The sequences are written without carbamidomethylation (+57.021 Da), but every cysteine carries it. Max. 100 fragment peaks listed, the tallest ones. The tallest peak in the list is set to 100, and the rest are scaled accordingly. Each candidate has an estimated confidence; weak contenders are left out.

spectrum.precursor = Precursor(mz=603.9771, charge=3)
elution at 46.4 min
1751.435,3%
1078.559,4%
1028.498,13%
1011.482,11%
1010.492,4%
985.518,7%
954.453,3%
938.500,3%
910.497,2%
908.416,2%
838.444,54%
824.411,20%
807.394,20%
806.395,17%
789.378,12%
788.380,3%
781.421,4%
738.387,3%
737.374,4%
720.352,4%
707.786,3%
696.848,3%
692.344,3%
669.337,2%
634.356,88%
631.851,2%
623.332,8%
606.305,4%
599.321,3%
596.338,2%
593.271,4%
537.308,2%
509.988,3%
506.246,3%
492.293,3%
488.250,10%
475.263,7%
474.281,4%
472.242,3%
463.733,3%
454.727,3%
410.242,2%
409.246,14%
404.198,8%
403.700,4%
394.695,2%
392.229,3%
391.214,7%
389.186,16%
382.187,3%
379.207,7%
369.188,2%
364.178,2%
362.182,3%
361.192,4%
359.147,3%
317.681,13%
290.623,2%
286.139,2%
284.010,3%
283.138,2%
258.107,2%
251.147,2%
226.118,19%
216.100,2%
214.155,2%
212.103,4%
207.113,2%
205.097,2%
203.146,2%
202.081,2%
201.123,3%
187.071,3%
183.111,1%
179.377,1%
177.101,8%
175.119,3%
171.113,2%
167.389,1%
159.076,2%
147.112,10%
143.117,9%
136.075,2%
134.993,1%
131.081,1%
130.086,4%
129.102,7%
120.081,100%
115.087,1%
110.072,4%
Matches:
  QIHLMNSFGFPQYVK selected as M+1 - 0.90
Molecular formula: C85H125N21O21S | Calculated mass: 1807.9080 Da | Source protein: Origin recognition complex subunit 4 (ORC4, O43929) | Location: 214-228 | Taxon: Homo sapiens
Annotated peaks: 147.11 (y1); 409.25 (y3); 537.31 (y4); 634.36 (y5); 317.68 (y5++); 781.42 (y6); 391.21 (y6++); 838.44 (y7); 985.52 (y8); 379.21 (b3); 492.29 (b4); 623.33 (b5); 737.37 (b6); 369.19 (b6++); 824.41 (b7); 1028.50 (b9); 129.10 (y1-H2O); 130.09 (y1-NH3); 361.19 (b3-H2O); 362.18 (b3-NH3); 474.28 (b4-H2O); 475.26 (b4-NH3); 606.31 (b5-NH3); 720.35 (b6-NH3); 806.40 (b7-H2O); 403.70 (b7-H2O++); 404.20 (b7-NH3++); 954.45 (b8-NH3); 1010.49 (b9-H2O); 1011.48 (b9-NH3); 506.25 (b9-NH3++); 214.16 (a2); 177.10 (internal FG-CO); 202.08 (internal NS); 205.10 (internal FG); 226.12 (internal PQ); 251.15 (internal IH); 382.19 (internal HLM); 488.25 (internal PQYV); 110.07 (immonium H); 120.08 (immonium F); 136.08 (immonium Y); 807.39 (b7-H2O 13C)

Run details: Derived from Homo sapiens. Protease for the digest: trypsin. Frag. method: HCD.